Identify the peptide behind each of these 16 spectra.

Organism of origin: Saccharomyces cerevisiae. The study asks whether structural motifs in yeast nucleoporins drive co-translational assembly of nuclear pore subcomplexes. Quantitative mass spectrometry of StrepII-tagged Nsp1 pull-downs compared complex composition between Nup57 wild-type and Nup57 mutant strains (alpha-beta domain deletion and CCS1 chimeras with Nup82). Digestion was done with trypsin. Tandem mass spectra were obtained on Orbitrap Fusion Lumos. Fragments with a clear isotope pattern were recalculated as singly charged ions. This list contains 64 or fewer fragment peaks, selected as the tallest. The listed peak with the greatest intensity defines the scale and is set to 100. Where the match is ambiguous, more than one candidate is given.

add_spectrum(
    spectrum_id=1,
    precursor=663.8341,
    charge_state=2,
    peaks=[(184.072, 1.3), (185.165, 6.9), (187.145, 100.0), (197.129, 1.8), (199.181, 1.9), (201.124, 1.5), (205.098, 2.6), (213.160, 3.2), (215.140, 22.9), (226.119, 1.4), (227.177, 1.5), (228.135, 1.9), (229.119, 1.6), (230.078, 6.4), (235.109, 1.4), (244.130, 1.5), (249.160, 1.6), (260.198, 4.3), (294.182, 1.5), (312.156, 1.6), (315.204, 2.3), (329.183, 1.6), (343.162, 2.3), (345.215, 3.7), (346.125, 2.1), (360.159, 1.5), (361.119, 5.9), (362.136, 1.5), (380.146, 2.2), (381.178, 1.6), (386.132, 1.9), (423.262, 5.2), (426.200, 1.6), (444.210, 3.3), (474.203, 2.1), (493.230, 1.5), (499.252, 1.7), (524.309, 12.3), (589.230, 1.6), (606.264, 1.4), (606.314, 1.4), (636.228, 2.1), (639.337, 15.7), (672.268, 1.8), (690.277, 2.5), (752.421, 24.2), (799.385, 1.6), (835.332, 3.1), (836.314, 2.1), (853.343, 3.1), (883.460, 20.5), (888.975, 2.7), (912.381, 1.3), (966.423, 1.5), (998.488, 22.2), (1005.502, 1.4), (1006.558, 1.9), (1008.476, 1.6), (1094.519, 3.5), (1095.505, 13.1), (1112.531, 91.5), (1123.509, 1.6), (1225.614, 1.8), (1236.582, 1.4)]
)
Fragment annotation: 187.145 = a2, 197.129 = b2-H2O, 201.124 = LD-CO internal, 215.140 = b2, 228.135 = LN internal, 229.119 = LD internal, 230.078 = ND internal, 260.198 = y2, 312.156 = b3-NH3, 329.183 = b3, 343.162 = LND internal, 360.159 = DML internal, 361.119 = NDM internal, 362.136 = DTY-H2O internal, 380.146 = DTY internal, 423.262 = y3, 426.200 = b4-H2O, 444.210 = b4, 474.203 = LNDM internal, 493.230 = LDTY internal, 524.309 = y4, 639.337 = y5, 752.421 = y6, 883.460 = y7, 998.488 = y8, 1094.519 = y9-H2O, 1095.505 = y9-NH3, 1112.531 = y9, 1225.614 = y10
Proposed sequence: TLNDMLDTYIK - secure

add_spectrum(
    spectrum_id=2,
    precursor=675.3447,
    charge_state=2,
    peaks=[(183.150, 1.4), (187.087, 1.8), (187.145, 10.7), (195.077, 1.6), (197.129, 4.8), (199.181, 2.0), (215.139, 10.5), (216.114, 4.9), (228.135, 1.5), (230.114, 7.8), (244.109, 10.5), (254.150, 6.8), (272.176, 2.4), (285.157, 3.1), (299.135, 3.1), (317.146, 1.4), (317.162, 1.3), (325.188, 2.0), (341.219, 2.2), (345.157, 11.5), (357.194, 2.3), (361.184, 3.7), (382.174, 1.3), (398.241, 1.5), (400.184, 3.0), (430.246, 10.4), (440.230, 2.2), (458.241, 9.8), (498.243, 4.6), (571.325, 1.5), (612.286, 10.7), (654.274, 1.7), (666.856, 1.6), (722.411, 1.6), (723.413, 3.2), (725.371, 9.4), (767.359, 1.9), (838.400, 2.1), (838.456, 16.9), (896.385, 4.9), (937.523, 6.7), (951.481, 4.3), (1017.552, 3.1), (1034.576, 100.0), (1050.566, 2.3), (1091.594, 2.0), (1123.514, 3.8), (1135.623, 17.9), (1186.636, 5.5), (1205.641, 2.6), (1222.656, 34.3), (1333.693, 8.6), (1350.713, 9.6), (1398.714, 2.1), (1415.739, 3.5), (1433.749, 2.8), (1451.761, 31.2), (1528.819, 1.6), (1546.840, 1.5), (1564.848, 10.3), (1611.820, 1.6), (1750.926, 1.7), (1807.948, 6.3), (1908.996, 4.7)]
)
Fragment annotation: 199.181 = a2, 341.219 = b3, 896.385 = y8, 1123.514 = y10
Proposed sequence: LLNISMTMDSPK - probable

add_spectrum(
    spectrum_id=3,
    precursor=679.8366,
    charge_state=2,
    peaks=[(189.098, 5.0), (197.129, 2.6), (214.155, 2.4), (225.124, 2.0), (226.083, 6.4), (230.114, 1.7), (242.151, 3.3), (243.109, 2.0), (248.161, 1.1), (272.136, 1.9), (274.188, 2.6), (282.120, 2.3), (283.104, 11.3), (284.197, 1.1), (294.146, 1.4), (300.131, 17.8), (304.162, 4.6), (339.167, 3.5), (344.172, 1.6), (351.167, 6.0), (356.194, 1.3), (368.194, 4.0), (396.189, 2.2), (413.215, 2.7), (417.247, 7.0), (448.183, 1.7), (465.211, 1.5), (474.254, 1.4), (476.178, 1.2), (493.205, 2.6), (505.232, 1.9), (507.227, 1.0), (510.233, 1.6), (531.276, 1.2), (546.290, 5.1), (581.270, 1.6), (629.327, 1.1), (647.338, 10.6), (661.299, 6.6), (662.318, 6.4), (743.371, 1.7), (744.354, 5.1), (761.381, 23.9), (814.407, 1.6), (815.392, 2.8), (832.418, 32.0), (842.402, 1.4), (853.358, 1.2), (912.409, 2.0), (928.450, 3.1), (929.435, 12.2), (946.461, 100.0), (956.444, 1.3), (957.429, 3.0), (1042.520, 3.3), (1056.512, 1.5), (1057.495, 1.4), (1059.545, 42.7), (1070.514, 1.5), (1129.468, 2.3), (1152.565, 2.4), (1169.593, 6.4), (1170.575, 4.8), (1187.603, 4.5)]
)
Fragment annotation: 214.155 = QL-CO internal, 242.151 = QL internal, 243.109 = NQ internal, 272.136 = a3, 282.120 = b3-H2O, 283.104 = b3-NH3, 300.131 = b3, 304.162 = y2, 356.194 = NQL internal, 396.189 = b4-NH3, 413.215 = b4, 417.247 = y3, 510.233 = b5-NH3, 546.290 = y4, 581.270 = b6-NH3, 629.327 = y5-H2O, 647.338 = y5, 743.371 = y6-H2O, 744.354 = y6-NH3, 761.381 = y6, 814.407 = y7-H2O, 815.392 = y7-NH3, 832.418 = y7, 928.450 = y8-H2O, 929.435 = y8-NH3, 946.461 = y8, 1042.520 = y9-NH3, 1059.545 = y9, 1169.593 = y10-H2O, 1170.575 = y10-NH3, 1187.603 = y10
Proposed sequence: GNQLNANTELER - secure

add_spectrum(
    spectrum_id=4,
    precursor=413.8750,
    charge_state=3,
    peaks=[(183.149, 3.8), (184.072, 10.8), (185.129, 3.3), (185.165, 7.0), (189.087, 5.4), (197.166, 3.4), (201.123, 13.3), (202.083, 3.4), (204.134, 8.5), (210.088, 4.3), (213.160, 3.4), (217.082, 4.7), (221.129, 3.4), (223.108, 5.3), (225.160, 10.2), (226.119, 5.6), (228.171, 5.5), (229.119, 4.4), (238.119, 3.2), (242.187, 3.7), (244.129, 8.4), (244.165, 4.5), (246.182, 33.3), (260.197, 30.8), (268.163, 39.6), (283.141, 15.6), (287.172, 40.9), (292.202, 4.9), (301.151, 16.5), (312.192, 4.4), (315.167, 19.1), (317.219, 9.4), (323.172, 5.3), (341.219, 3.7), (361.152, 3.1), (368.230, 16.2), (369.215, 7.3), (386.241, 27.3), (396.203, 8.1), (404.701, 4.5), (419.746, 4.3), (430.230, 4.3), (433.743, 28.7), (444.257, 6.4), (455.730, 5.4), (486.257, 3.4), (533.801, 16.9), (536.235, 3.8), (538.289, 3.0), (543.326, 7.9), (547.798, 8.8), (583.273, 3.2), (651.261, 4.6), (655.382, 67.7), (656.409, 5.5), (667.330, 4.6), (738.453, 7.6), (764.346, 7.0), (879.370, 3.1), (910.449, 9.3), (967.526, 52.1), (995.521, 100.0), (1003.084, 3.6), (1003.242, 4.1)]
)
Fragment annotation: 189.087 = a2, 217.082 = b2, 242.187 = y2-H2O, 260.197 = y2, 455.730 = y7^2, 538.289 = y4, 667.330 = y5, 910.449 = y7
Proposed sequence: TDLDKEYDIK - probable

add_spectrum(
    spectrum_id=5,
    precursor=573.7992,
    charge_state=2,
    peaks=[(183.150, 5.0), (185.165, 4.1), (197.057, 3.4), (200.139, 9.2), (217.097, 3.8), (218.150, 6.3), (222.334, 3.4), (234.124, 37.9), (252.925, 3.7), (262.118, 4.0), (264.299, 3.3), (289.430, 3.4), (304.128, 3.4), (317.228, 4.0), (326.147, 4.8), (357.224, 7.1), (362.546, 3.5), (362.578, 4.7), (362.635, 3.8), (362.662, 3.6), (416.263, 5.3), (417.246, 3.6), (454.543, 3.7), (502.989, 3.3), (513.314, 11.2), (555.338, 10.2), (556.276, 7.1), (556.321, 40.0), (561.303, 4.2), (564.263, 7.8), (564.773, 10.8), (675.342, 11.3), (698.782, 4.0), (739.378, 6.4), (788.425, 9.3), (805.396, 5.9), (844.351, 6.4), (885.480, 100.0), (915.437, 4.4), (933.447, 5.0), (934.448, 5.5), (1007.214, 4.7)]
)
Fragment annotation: 234.124 = a2, 262.118 = b2, 561.303 = y5, 675.342 = y6, 788.425 = y7, 885.480 = y8
Proposed sequence: NFPLNGDNKK - probable

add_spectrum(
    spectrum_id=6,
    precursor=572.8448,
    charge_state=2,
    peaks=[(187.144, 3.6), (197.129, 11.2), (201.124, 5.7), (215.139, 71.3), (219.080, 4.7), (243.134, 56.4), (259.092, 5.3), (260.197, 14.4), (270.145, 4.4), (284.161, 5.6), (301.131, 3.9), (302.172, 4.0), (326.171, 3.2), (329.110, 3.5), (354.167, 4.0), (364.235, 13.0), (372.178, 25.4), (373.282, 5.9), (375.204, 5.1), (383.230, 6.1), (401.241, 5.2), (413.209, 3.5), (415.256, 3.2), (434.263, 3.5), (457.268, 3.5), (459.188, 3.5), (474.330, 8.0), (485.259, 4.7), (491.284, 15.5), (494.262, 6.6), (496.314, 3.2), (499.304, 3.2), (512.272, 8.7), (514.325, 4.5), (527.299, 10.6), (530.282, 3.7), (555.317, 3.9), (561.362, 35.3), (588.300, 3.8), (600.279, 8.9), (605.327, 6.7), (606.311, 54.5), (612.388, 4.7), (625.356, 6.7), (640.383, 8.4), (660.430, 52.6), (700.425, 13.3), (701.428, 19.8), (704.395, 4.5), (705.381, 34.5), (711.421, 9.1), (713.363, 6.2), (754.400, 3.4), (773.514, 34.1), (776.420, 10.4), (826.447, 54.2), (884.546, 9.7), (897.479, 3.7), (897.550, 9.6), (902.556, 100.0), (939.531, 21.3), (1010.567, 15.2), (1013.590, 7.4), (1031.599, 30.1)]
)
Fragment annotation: 215.139 = a2, 243.134 = b2, 259.092 = EE internal, 260.197 = y2, 284.161 = STI-H2O internal, 302.172 = STI internal, 354.167 = b3-H2O, 372.178 = b3, 373.282 = y3, 401.241 = IVST internal, 415.256 = STIL internal, 457.268 = a4, 474.330 = y4, 485.259 = b4, 561.362 = y5, 660.430 = y6, 754.400 = b7-H2O, 773.514 = y7, 884.546 = y8-H2O, 902.556 = y8, 1013.590 = y9-H2O, 1031.599 = y9
Proposed sequence: LEEIVSTILK - secure

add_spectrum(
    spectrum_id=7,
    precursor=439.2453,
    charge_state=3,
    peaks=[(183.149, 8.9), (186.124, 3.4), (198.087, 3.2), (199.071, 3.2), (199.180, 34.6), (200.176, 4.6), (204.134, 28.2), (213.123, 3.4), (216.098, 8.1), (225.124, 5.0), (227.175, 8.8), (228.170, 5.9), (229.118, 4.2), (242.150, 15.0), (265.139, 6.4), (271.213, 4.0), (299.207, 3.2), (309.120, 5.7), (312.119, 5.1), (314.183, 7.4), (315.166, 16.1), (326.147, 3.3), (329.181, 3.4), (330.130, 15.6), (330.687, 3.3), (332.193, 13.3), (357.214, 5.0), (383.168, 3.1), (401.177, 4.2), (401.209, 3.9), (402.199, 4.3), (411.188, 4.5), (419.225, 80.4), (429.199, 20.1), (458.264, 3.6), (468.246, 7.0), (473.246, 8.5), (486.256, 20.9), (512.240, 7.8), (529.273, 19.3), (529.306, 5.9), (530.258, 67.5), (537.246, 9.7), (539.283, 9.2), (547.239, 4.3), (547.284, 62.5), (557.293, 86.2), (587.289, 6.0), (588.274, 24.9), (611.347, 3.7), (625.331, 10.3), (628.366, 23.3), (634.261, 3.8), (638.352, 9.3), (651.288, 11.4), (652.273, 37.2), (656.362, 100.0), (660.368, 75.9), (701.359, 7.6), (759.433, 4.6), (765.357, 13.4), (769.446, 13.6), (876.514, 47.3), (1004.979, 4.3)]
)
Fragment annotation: 186.124 = y2-H2O, 198.087 = QS-H2O internal, 200.176 = a2, 204.134 = y2, 216.098 = QS internal, 228.170 = b2, 229.118 = VE internal, 242.150 = LQ internal, 265.139 = y5-H2O^2, 312.119 = EEA-H2O internal, 314.183 = y3-H2O, 315.166 = y3-NH3, 329.181 = LQS internal, 330.130 = EEA internal, 330.687 = y6^2, 332.193 = y3, 357.214 = b3, 401.177 = QSQG internal, 402.199 = y4-NH3, 419.225 = y4, 429.199 = VEEA internal, 458.264 = a4, 468.246 = b4-H2O, 486.256 = b4, 529.273 = y5-H2O, 530.258 = y5-NH3, 539.283 = b5-H2O, 547.284 = y5, 557.293 = b5, 628.366 = a6, 638.352 = b6-H2O, 656.362 = b6, 660.368 = y6, 759.433 = y7, 769.446 = b7
Proposed sequence: KVEEAVLQSQGK - secure

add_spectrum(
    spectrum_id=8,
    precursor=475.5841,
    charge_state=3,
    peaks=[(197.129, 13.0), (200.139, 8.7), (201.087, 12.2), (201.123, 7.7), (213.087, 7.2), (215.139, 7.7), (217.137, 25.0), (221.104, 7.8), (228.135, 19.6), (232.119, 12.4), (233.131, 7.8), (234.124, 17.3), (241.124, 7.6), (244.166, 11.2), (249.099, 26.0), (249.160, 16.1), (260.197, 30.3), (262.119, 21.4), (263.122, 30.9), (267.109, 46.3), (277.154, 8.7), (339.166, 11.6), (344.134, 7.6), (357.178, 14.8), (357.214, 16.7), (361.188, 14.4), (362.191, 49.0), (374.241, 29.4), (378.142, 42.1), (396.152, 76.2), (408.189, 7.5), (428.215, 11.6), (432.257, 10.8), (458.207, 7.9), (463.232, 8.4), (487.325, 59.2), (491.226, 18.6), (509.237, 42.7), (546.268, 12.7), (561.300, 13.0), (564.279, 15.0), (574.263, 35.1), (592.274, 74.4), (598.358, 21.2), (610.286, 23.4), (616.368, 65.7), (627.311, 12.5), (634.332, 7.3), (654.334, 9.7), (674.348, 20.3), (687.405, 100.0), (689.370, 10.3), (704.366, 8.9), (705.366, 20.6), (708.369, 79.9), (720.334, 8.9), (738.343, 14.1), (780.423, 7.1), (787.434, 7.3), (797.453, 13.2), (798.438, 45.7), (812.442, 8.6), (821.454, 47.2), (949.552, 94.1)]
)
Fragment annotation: 197.129 = LT-H2O internal, 200.139 = LN-CO internal, 201.087 = AE internal, 215.139 = LT internal, 228.135 = LN internal, 244.166 = y4^2, 249.099 = b2-H2O, 260.197 = y2, 267.109 = b2, 339.166 = ELN-H2O internal, 357.178 = ELN internal, 357.214 = y3-NH3, 374.241 = y3, 378.142 = b3-H2O, 396.152 = b3, 428.215 = AELN internal, 487.325 = y4, 491.226 = b4-H2O, 509.237 = b4, 592.274 = b5-H2O, 598.358 = y5-H2O, 610.286 = b5, 616.368 = y5, 687.405 = y6, 720.334 = b6-H2O, 738.343 = b6, 797.453 = y7-H2O, 798.438 = y7-NH3
Proposed sequence: EHELTQAELNLK - secure

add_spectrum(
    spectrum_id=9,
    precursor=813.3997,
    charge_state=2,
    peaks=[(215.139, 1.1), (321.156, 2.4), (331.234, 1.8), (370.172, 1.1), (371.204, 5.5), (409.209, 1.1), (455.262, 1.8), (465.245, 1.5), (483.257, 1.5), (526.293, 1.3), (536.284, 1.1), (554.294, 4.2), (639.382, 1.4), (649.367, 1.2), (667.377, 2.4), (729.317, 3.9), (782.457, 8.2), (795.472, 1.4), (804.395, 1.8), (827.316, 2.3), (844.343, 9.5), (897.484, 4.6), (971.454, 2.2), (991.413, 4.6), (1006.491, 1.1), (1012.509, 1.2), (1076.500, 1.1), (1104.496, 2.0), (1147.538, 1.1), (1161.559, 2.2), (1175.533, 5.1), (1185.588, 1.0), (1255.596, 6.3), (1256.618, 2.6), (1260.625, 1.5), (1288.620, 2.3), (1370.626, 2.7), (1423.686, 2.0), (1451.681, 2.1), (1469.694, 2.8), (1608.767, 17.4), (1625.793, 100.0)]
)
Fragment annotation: 321.156 = y2-NH3, 371.204 = b3, 729.317 = b6, 782.457 = y6, 804.395 = p-H2O^2, 827.316 = b7-NH3, 844.343 = b7, 897.484 = y7, 991.413 = b8, 1012.509 = y8, 1076.500 = a9, 1104.496 = b9, 1147.538 = a10, 1175.533 = b10, 1255.596 = y10, 1260.625 = a11, 1288.620 = b11, 1370.626 = y11, 1423.686 = a12, 1451.681 = b12, 1469.694 = y12, 1625.793 = p
Proposed sequence: RVDNEDDFIALYR - secure

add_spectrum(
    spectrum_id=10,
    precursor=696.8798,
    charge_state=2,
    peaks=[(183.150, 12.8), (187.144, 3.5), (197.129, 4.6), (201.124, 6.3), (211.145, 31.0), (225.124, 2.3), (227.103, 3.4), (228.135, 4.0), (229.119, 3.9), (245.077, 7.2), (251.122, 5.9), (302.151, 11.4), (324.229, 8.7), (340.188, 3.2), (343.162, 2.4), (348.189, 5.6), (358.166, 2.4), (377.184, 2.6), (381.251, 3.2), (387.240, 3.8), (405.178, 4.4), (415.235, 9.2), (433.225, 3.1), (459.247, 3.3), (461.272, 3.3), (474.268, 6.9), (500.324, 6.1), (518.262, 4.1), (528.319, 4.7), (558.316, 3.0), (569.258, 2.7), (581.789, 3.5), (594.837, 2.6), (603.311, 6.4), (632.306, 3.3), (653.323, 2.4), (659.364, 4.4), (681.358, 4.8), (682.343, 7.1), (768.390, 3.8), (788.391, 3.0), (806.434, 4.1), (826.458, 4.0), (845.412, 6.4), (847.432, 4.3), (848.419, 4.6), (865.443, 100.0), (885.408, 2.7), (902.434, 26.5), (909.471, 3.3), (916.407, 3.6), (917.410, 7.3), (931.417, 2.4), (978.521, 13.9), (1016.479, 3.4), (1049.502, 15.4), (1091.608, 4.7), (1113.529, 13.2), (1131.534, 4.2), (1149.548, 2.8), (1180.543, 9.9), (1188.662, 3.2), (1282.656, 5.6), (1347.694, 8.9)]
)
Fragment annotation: 302.151 = b3, 324.229 = PLI internal, 348.189 = y3, 387.240 = a4, 405.178 = PSGY internal, 415.235 = b4, 433.225 = y8^2, 461.272 = y4, 500.324 = a5, 518.262 = PSGYI internal, 528.319 = b5, 594.837 = y11^2, 632.306 = PSGYIN internal, 659.364 = y12-H2O^2, 681.358 = y6, 768.390 = y7, 847.432 = y8-H2O, 848.419 = y8-NH3, 865.443 = y8, 978.521 = y9, 1091.608 = y10, 1188.662 = y11
Proposed sequence: GFPLIPSGYINSK - secure

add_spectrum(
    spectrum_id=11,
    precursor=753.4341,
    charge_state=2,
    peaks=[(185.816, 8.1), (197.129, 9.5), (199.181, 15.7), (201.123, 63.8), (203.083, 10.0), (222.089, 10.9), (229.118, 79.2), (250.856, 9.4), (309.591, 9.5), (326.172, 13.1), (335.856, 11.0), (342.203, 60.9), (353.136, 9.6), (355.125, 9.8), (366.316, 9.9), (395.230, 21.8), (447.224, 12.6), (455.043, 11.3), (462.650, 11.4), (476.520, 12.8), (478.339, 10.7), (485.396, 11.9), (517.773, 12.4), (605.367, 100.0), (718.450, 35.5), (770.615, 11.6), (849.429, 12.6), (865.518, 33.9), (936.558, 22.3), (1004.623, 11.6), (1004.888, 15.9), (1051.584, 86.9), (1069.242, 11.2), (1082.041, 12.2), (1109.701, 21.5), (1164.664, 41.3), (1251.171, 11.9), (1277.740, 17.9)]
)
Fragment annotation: 201.123 = a2, 229.118 = b2, 342.203 = b3, 395.230 = y3, 447.224 = LDAF internal, 605.367 = y5, 718.450 = y6, 865.518 = y7, 936.558 = y8, 1051.584 = y9, 1164.664 = y10, 1277.740 = y11
Proposed sequence: DIILDAFLPITFK - secure

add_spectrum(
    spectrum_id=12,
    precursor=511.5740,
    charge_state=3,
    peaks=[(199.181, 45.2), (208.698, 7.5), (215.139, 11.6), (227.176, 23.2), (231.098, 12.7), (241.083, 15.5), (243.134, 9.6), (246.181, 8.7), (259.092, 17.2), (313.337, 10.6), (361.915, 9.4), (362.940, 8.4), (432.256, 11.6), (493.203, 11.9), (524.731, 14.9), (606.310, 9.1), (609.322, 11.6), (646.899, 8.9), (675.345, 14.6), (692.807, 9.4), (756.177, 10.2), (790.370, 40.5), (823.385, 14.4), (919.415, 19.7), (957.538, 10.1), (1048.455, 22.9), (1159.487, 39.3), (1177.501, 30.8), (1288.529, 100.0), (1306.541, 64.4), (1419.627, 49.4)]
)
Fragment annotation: 199.181 = a2, 215.139 = LE-CO internal, 227.176 = b2, 231.098 = EE-CO internal, 241.083 = EE-H2O internal, 243.134 = LE internal, 259.092 = EE internal, 432.256 = y3, 524.731 = y8^2, 675.345 = y5, 790.370 = y6, 919.415 = y7, 1048.455 = y8, 1159.487 = y9-H2O, 1177.501 = y9, 1288.529 = y10-H2O, 1306.541 = y10, 1419.627 = y11
Proposed sequence: ILEEEEDNEKER - secure

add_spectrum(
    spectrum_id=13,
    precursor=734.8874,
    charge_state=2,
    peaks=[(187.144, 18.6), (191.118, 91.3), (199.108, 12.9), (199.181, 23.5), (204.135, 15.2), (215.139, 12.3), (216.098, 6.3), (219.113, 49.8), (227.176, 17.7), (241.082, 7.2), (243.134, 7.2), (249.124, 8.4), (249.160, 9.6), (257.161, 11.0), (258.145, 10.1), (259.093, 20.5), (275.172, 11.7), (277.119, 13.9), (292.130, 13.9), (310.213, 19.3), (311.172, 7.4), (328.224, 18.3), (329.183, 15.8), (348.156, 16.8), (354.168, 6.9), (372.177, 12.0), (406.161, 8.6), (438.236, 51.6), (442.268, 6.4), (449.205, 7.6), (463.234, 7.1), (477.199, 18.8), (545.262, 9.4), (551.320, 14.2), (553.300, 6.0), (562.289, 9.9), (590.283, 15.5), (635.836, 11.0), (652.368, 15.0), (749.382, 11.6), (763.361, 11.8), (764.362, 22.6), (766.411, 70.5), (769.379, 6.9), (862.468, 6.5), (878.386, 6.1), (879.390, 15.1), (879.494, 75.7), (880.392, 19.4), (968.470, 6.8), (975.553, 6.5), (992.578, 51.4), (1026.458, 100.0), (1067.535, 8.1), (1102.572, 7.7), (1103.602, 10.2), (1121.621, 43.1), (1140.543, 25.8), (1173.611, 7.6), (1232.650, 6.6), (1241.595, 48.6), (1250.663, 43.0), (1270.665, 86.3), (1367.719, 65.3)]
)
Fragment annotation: 187.144 = TI-CO internal, 191.118 = a2, 199.181 = LI-CO internal, 215.139 = TI internal, 216.098 = NT internal, 219.113 = b2, 227.176 = LI internal, 241.082 = EE-H2O internal, 243.134 = EL internal, 249.124 = FE-CO internal, 257.161 = y2-H2O, 258.145 = y2-NH3, 259.093 = EE internal, 275.172 = y2, 277.119 = FE internal, 292.130 = YQ internal, 311.172 = INT-H2O internal, 329.183 = INT internal, 348.156 = b3, 354.168 = EEL-H2O internal, 372.177 = EEL internal, 406.161 = FEE internal, 438.236 = y3, 442.268 = LINT internal, 449.205 = a4, 477.199 = b4, 551.320 = y4, 562.289 = a5, 590.283 = b5, 652.368 = y5, 749.382 = y6-NH3, 766.411 = y6, 862.468 = y7-NH3, 879.494 = y7, 975.553 = y8-NH3, 992.578 = y8, 1103.602 = y9-H2O, 1121.621 = y9, 1232.650 = y10-H2O, 1250.663 = y10
Proposed sequence: AFEELINTIYQK - secure

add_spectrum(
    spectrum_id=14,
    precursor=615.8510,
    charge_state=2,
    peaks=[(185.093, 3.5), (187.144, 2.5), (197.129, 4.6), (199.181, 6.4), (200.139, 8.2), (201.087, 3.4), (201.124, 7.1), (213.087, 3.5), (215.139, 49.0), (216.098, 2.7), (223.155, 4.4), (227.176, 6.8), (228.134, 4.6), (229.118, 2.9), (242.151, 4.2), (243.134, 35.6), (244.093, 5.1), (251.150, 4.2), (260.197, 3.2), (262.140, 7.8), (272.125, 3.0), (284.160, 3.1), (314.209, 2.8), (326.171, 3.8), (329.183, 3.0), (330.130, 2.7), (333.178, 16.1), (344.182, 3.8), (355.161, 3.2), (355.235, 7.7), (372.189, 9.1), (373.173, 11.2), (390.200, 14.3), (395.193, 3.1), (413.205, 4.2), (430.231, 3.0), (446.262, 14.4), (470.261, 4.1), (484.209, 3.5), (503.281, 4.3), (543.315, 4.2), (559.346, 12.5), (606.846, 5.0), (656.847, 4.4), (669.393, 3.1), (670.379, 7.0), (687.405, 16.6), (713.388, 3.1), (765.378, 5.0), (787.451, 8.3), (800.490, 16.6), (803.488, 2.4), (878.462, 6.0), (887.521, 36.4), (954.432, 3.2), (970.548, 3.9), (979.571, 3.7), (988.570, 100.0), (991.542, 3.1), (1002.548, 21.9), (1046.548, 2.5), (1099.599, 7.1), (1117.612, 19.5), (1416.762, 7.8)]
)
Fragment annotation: 199.181 = LL-CO internal, 201.124 = SL internal, 215.139 = a2, 227.176 = LL internal, 242.151 = LQ internal, 243.134 = b2, 326.171 = b3-H2O, 329.183 = SLQ internal, 333.178 = y3, 344.182 = b3, 355.235 = LQL internal, 413.205 = b4-H2O, 430.231 = TSLQ internal, 446.262 = y4, 559.346 = y5, 606.846 = p-H2O^2, 669.393 = y6-H2O, 670.379 = y6-NH3, 687.405 = y6, 800.490 = y7, 887.521 = y8, 988.570 = y9, 1099.599 = y10-H2O, 1117.612 = y10
Proposed sequence: LETSLQLLGEK - secure

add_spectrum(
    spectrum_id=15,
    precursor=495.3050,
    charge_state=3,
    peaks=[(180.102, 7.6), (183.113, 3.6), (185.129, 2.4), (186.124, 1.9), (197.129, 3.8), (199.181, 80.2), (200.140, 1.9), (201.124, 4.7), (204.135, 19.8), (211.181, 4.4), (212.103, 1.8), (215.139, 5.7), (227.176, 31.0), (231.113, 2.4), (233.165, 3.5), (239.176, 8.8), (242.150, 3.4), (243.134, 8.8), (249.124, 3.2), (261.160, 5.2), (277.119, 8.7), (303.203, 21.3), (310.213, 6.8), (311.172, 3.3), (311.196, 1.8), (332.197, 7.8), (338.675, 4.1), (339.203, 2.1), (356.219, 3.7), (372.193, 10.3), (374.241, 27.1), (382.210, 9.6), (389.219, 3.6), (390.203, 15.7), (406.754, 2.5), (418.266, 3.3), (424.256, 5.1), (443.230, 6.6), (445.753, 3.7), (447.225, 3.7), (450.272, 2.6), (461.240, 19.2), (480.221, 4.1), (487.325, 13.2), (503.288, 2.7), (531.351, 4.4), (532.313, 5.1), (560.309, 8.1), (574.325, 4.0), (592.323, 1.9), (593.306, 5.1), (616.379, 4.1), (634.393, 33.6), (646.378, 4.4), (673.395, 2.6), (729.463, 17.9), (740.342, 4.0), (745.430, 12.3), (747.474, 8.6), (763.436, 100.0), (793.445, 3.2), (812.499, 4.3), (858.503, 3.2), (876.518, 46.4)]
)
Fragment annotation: 199.181 = a2, 204.135 = y3^2, 227.176 = b2, 261.160 = y4^2, 339.203 = QIP internal, 356.219 = b3, 634.393 = y5
Proposed sequence: LIEQIPRLNFLK - probable

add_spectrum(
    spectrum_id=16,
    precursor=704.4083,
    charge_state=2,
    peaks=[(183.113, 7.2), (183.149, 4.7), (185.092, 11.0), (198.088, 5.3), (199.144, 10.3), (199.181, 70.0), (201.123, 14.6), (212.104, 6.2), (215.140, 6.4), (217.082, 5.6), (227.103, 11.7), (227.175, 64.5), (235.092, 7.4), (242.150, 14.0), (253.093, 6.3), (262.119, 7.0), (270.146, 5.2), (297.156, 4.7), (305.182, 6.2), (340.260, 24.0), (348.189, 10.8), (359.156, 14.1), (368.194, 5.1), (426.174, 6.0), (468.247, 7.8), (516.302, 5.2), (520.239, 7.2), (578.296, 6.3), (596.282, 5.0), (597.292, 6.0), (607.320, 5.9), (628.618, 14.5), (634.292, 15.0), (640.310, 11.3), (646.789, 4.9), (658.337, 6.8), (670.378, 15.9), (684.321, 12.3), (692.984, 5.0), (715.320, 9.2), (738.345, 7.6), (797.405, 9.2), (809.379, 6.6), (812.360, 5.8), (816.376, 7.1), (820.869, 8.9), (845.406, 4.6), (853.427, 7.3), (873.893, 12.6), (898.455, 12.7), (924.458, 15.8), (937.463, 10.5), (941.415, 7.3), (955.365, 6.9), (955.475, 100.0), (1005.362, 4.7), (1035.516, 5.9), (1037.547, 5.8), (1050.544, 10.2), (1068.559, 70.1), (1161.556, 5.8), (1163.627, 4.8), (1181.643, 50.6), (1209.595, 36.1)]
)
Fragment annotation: 199.181 = a2, 201.123 = y2-NH3, 215.140 = TL internal, 217.082 = SE internal, 227.175 = b2, 305.182 = y3, 340.260 = b3, 468.247 = y4, 597.292 = y5, 684.321 = y6, 797.405 = y7, 898.455 = y8, 937.463 = y9-H2O, 955.475 = y9, 1050.544 = y10-H2O, 1068.559 = y10, 1163.627 = y11-H2O, 1181.643 = y11
Proposed sequence: IIILGTLSEYSAK - secure